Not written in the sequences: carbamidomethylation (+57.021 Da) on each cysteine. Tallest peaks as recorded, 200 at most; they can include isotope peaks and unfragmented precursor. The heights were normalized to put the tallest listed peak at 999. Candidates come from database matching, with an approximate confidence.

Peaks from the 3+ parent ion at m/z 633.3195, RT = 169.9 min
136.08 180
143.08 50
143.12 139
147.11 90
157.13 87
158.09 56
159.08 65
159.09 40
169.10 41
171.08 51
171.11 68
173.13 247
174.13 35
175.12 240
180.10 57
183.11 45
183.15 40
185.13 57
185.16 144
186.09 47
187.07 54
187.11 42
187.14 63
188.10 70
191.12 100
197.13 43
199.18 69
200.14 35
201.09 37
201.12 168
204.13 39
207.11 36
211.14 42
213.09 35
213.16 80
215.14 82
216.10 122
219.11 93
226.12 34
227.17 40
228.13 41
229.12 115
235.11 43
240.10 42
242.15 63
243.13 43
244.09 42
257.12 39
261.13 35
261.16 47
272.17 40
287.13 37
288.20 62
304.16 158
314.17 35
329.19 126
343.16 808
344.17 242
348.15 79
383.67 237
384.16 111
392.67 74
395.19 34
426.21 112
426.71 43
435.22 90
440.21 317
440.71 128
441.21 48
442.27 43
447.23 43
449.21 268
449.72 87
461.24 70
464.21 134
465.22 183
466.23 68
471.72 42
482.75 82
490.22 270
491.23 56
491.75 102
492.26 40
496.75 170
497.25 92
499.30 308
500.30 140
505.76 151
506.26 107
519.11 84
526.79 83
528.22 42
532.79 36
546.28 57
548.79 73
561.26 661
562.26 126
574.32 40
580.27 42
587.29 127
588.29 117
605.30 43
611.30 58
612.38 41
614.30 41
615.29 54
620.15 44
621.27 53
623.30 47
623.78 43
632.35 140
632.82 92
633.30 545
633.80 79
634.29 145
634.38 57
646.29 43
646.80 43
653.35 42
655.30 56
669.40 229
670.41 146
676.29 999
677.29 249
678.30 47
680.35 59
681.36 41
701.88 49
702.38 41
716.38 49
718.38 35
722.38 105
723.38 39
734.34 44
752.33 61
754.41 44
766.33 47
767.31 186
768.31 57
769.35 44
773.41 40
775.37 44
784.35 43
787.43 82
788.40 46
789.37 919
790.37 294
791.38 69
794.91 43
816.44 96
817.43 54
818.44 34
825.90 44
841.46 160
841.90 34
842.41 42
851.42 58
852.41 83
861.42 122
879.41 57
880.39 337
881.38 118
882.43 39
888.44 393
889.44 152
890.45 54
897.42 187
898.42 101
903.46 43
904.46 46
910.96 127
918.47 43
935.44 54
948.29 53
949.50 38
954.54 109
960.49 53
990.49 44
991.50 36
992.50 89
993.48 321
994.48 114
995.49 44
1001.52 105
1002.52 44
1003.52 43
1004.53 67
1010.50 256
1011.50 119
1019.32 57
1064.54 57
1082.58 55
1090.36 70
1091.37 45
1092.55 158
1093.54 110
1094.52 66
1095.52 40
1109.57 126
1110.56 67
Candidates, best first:
#1 QQGFHADLLVIDAGEER (99%)
Mods: none | Chemical formula: C82H128N24O28 | Theoretical neutral mass: 1896.9330 Da | Intensity explained: 47% | Bond coverage: 10 of 16 | Observed mass: 1896.937 Da
Matched peaks: 158.09 (y1-17) | 159.08 (int AD-28) | 175.12 (y1) | 185.16 (int LV-28) | 186.09 (int QG) | 187.07 (int AD) | 199.18 (int LL-28) | 201.12 (int DL-28) | 213.16 (int LV) | 227.17 (int LL) | 229.12 (int DL) | 240.10 (b2-17) | 244.09 (int DAG) | 257.12 (b2) | 287.13 (y2-17) | 304.16 (y2) | 383.67 (b7-18^2) | 384.16 (b7-18^2 iso1) | 392.67 (b7^2) | 395.19 (y7^2) | 440.21 (b8-18^2) | 440.71 (b8-18^2 iso1) | 441.21 (b8-18^2 iso2) | 449.21 (b8^2) | 449.72 (b8^2 iso1) | 490.22 (y4) | 491.23 (y4 iso1) | 496.75 (b9-18^2) | 497.25 (b9-18^2 iso1) | 505.76 (b9^2) | 506.26 (b9^2 iso1) | 546.28 (b10-18^2) | 561.26 (y5) | 562.26 (y5 iso1) | 676.29 (y6) | 677.29 (y6 iso1) | 678.30 (y6 iso2) | 766.33 (b7-18) | 767.31 (b7-17) | 768.31 (b7-17 iso1) | 789.37 (y7) | 790.37 (y7 iso1) | 791.38 (y7 iso2) | 879.41 (b8-18) | 880.39 (b8-17) | 888.44 (y8) | 889.44 (y8 iso1) | 890.45 (y8 iso2) | 897.42 (b8) | 898.42 (b8 iso1) | 992.50 (b9-18) | 993.48 (b9-17) | 994.48 (b9-17 iso1) | 995.49 (b9-17 iso2) | 1001.52 (y9) | 1002.52 (y9 iso1) | 1003.52 (y9 iso2) | 1010.50 (b9) | 1011.50 (b9 iso1) | 1092.55 (b10-17) | 1109.57 (b10)

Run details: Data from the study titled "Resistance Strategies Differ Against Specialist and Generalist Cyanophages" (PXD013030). Sample conditions: organism: Synechococcus; treatment: cyanophage infection. Digestion enzyme: trypsin. Spectra from Q Exactive, fragmentation method HCD.